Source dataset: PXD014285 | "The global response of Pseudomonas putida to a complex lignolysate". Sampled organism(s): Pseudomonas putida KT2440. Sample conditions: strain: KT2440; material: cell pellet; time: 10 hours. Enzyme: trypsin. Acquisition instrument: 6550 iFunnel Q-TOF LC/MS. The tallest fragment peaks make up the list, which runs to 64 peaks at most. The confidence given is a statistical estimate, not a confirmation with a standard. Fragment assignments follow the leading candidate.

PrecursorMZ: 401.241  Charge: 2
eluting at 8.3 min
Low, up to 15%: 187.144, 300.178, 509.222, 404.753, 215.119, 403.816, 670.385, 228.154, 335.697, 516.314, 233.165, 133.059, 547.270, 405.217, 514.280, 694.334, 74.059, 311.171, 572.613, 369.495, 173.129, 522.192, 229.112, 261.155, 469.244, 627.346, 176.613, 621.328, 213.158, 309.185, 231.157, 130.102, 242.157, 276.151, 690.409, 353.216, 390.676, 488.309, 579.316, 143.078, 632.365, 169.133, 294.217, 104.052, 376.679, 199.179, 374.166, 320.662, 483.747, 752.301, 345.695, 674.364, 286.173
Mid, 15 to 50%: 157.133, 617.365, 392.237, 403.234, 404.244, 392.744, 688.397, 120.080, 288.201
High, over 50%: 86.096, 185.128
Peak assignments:
y2+ 288.201
y3+ 403.234
y4+ 516.314
y5+ 617.365
y5++ 309.185
y6+ 688.397
b2+ 185.128
b3+ 286.173
b5+ 514.280
y5-H2O++ 300.178
y6-H2O+ 670.385
y6-H2O++ 335.697
a2+ 157.133
precursor-H2O++ 392.237
T immonium 74.059
L/I immonium 86.096
Rank 1: IATLDIR (confidence 0.45); or LATLDIR (confidence 0.45)
Precursor neutral mass: 800.467 Da